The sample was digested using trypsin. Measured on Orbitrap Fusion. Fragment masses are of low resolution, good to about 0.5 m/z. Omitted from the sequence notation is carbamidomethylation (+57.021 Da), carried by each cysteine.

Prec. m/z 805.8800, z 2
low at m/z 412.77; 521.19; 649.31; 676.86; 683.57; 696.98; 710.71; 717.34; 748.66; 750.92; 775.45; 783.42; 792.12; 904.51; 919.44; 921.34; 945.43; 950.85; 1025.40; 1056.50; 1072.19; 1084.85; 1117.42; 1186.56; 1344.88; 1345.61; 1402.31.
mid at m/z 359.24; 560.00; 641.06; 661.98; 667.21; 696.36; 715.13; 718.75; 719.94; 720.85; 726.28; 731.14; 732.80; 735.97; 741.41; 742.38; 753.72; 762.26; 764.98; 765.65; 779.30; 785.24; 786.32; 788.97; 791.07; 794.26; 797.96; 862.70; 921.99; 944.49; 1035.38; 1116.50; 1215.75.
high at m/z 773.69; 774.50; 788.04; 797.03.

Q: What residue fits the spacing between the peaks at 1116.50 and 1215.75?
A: The interval measures 99.25 and matches valine (V), residue mass 99.07.

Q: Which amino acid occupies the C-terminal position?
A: R, arginine.

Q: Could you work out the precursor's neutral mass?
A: The neutral mass is 1609.745 Da, from (m/z − 1.00728) × 2.

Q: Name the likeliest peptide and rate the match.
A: EHEVGDAAGWSLPSR
Confidence in the match: confident, 99%

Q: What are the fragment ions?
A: 359.24 (y3+), 521.19 (y10-H2O++), 649.31 (b6-H2O+), 667.21 (b6+), 741.41 (y14++), 797.03 (precursor-H2O++), 944.49 (y9+), 945.43 (y9+ isotope), 1116.50 (y11+), 1117.42 (y11+ isotope), 1215.75 (y12+), 1344.88 (y13+)

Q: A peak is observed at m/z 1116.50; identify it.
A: The m/z 1116.50 peak is y11+, meaning the last 11 residues (GDAAGWSLPSR), charge 1+.

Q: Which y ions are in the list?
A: y3, y9, y11, y12, y13 and y14.

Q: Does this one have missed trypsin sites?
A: The peptide contains none.

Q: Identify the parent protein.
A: Phytocyanin domain-containing protein (KP509_32G057400, A0A8T2QV29), residues 38 to 52.